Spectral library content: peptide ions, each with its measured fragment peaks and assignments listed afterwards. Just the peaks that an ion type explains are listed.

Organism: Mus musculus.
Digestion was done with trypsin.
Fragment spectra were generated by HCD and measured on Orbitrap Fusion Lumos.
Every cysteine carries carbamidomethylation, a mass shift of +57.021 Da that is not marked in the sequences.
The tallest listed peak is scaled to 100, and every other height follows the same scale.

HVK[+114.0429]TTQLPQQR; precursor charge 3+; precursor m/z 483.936
175.118 3 y1
209.139 4 a2
226.119 2 internal PQ
230.113 2 internal TQ
237.134 5 b2
264.648 17 y4 2+
286.151 2 y2-NH3
303.178 3 y2
321.190 3 y5 2+
332.182 3 b5-H2O 2+
396.212 5 b6-H2O 2+
396.707 3 b6-NH3 2+
405.217 3 b6 2+
414.213 2 y3-NH3
431.236 7 y3
461.757 3 b7 2+
511.263 5 y4-NH3
528.288 100 y4
562.308 2 b4-H2O
573.297 2 internal K[+114.0429]TTQ
580.318 2 b4
641.373 14 y5
752.405 3 y6-NH3
769.433 4 y6
791.409 3 b6-H2O
809.427 11 b6
922.506 4 b7
Probability correct: 0.99

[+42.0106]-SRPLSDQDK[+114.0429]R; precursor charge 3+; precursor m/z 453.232
175.118 45 y1
286.151 100 b2
383.204 29 b3
417.255 90 y2
496.288 96 b4
532.284 54 y3
565.303 36 b5-H2O
583.318 56 b5
643.315 32 y4-NH3
660.349 23 y4
698.346 95 b6
Probability correct: 0.99